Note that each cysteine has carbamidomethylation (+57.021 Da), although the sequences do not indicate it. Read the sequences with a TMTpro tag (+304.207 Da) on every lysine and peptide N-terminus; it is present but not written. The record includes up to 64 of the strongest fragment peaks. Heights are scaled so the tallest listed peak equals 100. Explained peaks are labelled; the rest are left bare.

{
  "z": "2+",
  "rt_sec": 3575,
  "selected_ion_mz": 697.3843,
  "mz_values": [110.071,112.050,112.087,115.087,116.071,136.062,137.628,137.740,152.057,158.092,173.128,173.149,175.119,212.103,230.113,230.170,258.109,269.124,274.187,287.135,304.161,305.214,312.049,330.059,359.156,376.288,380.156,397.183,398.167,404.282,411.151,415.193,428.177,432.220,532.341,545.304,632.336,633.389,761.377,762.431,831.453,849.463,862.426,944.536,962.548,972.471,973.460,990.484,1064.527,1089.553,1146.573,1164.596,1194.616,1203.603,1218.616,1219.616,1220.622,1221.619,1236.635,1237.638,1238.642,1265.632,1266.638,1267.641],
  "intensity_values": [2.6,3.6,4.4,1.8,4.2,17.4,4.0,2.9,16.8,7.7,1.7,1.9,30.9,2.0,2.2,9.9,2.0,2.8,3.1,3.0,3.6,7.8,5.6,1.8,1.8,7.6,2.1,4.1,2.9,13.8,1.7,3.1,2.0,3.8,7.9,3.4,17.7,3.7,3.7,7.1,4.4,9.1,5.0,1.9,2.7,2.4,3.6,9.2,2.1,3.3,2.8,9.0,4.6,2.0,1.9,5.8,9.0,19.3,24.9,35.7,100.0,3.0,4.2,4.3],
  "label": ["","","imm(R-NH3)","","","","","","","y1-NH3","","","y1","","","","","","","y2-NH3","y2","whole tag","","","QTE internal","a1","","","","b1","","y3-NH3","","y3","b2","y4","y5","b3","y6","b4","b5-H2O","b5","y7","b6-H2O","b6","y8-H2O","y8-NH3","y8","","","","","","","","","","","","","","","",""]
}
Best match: VQTESLQER (confidence 99%)
PTMs: only the fixed ones
Formula: C52[13C]7H101N15[15N]2O21
Theoretical neutral mass: 1392.7533 Da
Intensity explained: 34%
Backbone bonds with an ion: 8 of 8
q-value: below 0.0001
Protein's organism: Homo sapiens
Order taken from the database: none

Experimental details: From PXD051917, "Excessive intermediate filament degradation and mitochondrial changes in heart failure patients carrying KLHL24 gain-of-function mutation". Organism: Homo sapiens. The proteins had been digested by trypsin. The instrument in this experiment was Orbitrap Exploris 480; ions were fragmented by HCD.